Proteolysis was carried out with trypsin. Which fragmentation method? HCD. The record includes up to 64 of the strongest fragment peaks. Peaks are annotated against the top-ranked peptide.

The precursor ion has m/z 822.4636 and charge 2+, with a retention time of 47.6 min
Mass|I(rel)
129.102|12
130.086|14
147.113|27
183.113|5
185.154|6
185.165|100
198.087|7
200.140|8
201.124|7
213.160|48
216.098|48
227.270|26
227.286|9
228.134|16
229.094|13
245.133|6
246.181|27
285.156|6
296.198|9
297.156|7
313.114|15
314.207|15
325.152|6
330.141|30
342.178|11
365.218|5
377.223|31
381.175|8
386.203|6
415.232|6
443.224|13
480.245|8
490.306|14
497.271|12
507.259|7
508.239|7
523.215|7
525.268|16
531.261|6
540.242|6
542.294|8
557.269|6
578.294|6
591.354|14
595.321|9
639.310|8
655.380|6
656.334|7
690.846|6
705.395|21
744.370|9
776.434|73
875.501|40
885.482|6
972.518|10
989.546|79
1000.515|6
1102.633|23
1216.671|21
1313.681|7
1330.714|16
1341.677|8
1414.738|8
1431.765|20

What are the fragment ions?
- 147.113: y1 +K
- 246.181: y2 +V
- 377.223: y3 +M
- 490.306: y4 +L
- 591.354: y5 +T
- 705.395: y6 +N
- 776.434: y7 +A
- 875.501: y8 +V
- 989.546: y9 +N
- 1102.633: y10 +L
- 1216.671: y11 +N
- 1330.714: y12 +N
- 1431.765: y13 +T
- 213.160: b2 +IV
- 314.207: b3 +T
- 542.294: b5 +NN
- 655.380: b6 +L
- 129.102: y1-H2O
- 130.086: y1-NH3
- 972.518: y9-NH3
- 1313.681: y12-NH3
- 1414.738: y13-NH3
- 296.198: b3-H2O
- 525.268: b5-NH3
- 185.165: a2
- 183.113: internal VT-H2O
- 198.087: internal TN-H2O
- 200.140: internal NL-CO
- 201.124: internal VT
- 216.098: internal TN
- 228.134: internal NL
- 229.094: internal NN
- 245.133: internal LM
- 285.156: internal NVA
- 330.141: internal TNN
- 342.178: internal NNL
- 386.203: internal VANT
- 443.224: internal TNNL

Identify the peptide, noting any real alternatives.
IVTNNLNVANTLMVK (very high, 99%)

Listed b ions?
b2, b3, b5 and b6.